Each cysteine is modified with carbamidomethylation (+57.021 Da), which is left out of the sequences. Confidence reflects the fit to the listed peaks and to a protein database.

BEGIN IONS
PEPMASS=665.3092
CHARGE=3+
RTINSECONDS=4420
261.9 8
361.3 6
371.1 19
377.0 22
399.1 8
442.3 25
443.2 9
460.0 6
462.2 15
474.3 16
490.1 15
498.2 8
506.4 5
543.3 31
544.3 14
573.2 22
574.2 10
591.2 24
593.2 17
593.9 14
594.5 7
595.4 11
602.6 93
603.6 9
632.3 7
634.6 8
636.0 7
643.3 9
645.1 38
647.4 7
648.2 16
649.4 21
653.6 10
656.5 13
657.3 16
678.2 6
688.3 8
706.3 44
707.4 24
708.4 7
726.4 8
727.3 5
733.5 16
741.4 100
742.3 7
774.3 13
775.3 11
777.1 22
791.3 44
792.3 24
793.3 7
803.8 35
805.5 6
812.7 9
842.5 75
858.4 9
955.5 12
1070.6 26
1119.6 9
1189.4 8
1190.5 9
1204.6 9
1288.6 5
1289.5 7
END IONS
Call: CSGQMNIPDGEVYTAPVR
Match confidence: 90%
Molecular formula: C83H132N24O29S2; Precursor mass error: +1.2 ppm; Intensity explained: 45%; Backbone bonds with an ion: 7 of 17; From protein: Aminopeptidase (HNR31_000594, A0A7V9Z4D5); Position in protein: 207-224; Species: Thermaerobacillus caldiproteolyticus
Peak identities:
| m/z | ion |
|---|---|
| 371.1 | y3 |
| 442.3 | y4 |
| 543.3 | y5 |
| 706.3 | y6 |
| 805.5 | y7 |
| 602.6 | y11++ |
| 678.2 | b6 |
| 791.3 | b7 |
| 1189.4 | b11 |
| 595.4 | b11++ |
| 1288.6 | b12 |
| 645.1 | b12++ |
| 726.4 | b13++ |
| 777.1 | b14++ |
| 812.7 | b15++ |
| 688.3 | y6-H2O |
| 593.2 | y11-H2O++ |
| 774.3 | b7-NH3 |
| 803.8 | b15-H2O++ |
| 443.2 | y4 M+1 |
| 544.3 | y5 M+1 |
| 707.4 | y6 M+1 |
| 792.3 | b7 M+1 |

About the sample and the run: Taxonomy: Thermaerobacillus caldiproteolyticus. Conditions of this sample: strain: 1A02591; material: culture supernatant (secretome); medium: casein medium (0.3% casein, 0.2% yeast extract, artificial seawater, pH 7.5); time: 12 h growth at 55°C; extract: TCA/acetone precipitated proteins, trypsin digest; genome: JAEILW000000000. The protease here was trypsin. Spectra from LTQ Orbitrap Elite, fragmentation method CID. MS2 resolution: low (0.5 m/z tolerance).